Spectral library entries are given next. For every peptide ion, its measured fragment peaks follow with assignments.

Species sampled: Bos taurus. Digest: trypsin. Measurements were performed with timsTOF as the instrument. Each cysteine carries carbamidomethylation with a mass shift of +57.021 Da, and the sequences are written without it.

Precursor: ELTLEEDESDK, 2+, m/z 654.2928
197.131	23	?
215.139	81	a2
243.133	48	b2
280.166	32	?
308.164	16	?
326.156	26	?
326.168	115	b3-H2O
332.106	17	internal-DES
344.183	74	b3
345.182	35	?
349.170	76	y3
349.184	17	?
356.109	15	internal-EED-H2O
374.115	14	internal-EED
374.124	16	?
393.245	104	?
411.259	42	?
421.242	43	?
439.252	95	b4-H2O
455.212	25	?
460.200	46	y4-H2O
473.700	14	y8-H2O²⁺
478.210	103	y4
485.154	20	?
503.152	13	?
524.220	18	y9-H2O²⁺
533.230	45	y9²⁺
533.724	31	?
533.742	12	?
534.214	12	?
550.280	34	?
558.304	17	?
567.762	12	?
568.275	12	?
568.295	61	b5-H2O
575.233	14	y5-H2O
587.299	20	?
593.237	204	y5
595.242	25	?
605.763	12	?
613.448	12	?
652.322	11	?
675.030	16	?
698.335	29	?
704.266	97	y6-H2O
705.214	41	?
717.281	19	?
722.278	593	y6
732.270	11	?
748.918	14	?
797.275	20	?
833.312	199	y7-H2O
834.297	24	y7-NH3
836.304	18	?
851.322	999	y7
919.335	13	?
946.397	41	y8-H2O
964.402	448	y8
964.434	14	?
965.371	12	?
1065.450	614	y9
1271.552	94	?
1289.568	129	?
1307.585	33	parent
How sure: 99%

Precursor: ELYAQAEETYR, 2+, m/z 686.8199
215.139	163	a2
274.119	61	?
277.151	60	internal-LY
343.161	121	?
344.158	143	?
346.860	56	?
375.167	70	?
388.183	184	b3-H2O
406.195	83	b3
424.219	61	?
442.218	114	?
448.705	104	y7²⁺
450.207	66	?
459.222	211	b4-H2O
466.241	48	?
477.229	57	b4
513.260	59	?
527.159	52	?
550.650	50	?
552.641	56	?
555.309	51	?
557.241	127	y9-NH3²⁺
557.273	52	?
559.227	57	?
563.242	67	?
563.671	66	?
568.266	189	y4
568.643	67	?
587.273	73	b5-H2O
587.646	131	?
603.628	73	?
653.818	60	?
658.318	53	b6-H2O
659.321	62	?
668.281	76	?
677.323	129	?
690.311	447	?
695.314	56	?
697.305	504	y5
698.320	73	?
698.339	57	?
701.344	71	?
719.210	47	?
768.345	973	y6
815.399	54	?
819.353	334	?
877.437	78	?
879.373	179	y7-NH3
896.403	896	y7
901.440	55	?
901.467	81	?
931.448	53	?
932.399	93	?
932.440	596	?
967.436	999	y8
995.454	364	?
995.471	48	?
996.456	533	?
1031.505	225	?
1032.525	74	?
1112.480	62	y9-H2O
1130.503	525	y9
1146.526	186	?
1574.758	138	?
How sure: 99%